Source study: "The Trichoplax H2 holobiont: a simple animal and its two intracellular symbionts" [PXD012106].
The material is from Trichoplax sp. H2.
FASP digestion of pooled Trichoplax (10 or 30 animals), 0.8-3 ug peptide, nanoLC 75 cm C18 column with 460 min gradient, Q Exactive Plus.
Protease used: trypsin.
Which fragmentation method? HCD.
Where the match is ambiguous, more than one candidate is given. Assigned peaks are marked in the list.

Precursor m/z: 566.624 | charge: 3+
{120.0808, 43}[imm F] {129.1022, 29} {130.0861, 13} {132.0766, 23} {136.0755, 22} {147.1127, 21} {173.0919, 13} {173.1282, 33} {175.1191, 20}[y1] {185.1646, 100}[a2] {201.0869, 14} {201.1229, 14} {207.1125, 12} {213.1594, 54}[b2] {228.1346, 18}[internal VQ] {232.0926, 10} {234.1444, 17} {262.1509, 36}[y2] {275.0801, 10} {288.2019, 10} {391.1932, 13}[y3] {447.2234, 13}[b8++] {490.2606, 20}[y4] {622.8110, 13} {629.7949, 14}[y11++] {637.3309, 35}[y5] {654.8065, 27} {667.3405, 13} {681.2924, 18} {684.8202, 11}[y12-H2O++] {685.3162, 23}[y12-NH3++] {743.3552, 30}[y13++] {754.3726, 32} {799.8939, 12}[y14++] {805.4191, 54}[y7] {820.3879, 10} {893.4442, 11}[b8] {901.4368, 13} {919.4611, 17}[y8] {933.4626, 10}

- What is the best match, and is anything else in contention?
  1. VLVQSDHNPAFVESR (prob. 99%)
Probable second peptide in the scan: SGSFSSYELR (2+, m/z 566.77): 232.09 [b3], 288.20 [y2], 667.34 [y5], 754.37 [y6], 901.44 [y7]